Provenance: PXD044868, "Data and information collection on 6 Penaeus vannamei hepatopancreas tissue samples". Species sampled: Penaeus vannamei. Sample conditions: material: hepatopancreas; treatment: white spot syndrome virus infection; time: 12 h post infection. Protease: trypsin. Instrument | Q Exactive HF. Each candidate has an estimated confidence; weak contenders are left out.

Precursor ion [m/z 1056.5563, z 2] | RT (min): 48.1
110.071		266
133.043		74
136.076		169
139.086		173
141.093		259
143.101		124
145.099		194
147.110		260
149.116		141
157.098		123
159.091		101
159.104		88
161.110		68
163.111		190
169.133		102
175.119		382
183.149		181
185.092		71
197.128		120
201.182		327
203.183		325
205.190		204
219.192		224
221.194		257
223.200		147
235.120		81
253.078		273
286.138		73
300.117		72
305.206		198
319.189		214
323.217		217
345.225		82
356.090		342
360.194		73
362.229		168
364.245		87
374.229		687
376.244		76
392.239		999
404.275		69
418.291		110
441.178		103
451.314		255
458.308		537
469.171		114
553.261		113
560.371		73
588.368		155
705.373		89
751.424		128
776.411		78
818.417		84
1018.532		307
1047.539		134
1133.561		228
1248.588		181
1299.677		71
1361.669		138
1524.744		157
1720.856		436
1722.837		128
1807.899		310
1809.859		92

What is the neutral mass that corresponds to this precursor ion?
2111.098 Da. Working: subtract the proton mass 1.00728 from the m/z, then multiply by 2.

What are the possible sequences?
- (+304.21)-SPVYIDDTVNMDIAVR 99%

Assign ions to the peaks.
458.308,y4
1720.856,y15
175.119,y1
1018.532,y9
1133.561,y10
1248.588,y11
136.076,imm(Y)
1524.744,y13
588.368,b3
1361.669,y12
1047.539,prec-H2O²⁺
751.424,b4
364.245,a1
818.417,y7
345.225,y3
360.194,internal PVY
560.371,a3

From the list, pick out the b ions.
b3 and b4.

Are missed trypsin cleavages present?
No, none.

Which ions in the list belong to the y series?
y1, y3, y4, y7, y9, y10, y11, y12, y13 and y15.

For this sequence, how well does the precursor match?
Computed m/z 1056.5511, giving +5.0 ppm error.